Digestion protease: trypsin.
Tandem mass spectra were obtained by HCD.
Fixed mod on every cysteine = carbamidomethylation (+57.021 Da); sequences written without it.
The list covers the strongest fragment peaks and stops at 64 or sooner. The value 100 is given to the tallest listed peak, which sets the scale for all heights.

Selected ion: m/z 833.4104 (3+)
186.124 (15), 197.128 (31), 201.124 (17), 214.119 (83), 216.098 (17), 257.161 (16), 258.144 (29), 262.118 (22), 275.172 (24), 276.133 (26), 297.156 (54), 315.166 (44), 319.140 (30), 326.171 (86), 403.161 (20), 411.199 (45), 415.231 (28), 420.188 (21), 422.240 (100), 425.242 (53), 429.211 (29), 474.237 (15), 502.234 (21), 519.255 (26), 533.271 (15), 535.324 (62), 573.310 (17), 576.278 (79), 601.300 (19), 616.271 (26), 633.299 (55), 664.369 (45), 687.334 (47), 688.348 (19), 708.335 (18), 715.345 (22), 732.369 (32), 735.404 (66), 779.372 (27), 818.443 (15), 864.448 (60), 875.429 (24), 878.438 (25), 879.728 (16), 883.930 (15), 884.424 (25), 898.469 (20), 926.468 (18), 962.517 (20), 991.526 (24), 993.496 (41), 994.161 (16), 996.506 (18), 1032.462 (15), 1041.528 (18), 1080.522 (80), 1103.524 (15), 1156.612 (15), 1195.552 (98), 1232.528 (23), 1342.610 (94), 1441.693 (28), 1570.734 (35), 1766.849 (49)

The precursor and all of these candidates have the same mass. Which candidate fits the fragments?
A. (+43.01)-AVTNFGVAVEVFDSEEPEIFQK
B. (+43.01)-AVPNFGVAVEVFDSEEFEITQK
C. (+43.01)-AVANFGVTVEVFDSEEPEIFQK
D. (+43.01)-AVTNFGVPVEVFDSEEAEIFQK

(+43.01)-AVTNFGVPVEVFDSEEAEIFQK, listed as D. b and y ions matched to peaks: 12 for A, 3 for B, 5 for C and 20 for D.

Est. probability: 0.99
Ion assignments:
ion	m/z
a2	186.124
VP internal	197.128
VT internal	201.124
b2	214.119
TN internal	216.098
y2-H2O	257.161
y2-NH3	258.144
NF internal	262.118
y2	275.172
FQ internal	276.133
b3-H2O	297.156
b3	315.166
NFG internal	319.140
PVE internal	326.171
b4-H2O	411.199
TNFG internal	420.188
y3	422.240
VPVE internal	425.242
b4	429.211
y4	535.324
b5	576.278
b6-NH3	616.271
b6	633.299
y5	664.369
PVEVFD internal	687.334
b7-NH3	715.345
b7	732.369
y6	735.404
y7	864.448
y15++	883.930
y15++ 13C	884.424
y8	993.496
y9	1080.522
y10	1195.552
y11	1342.610
y12	1441.693
y13	1570.734
y15	1766.849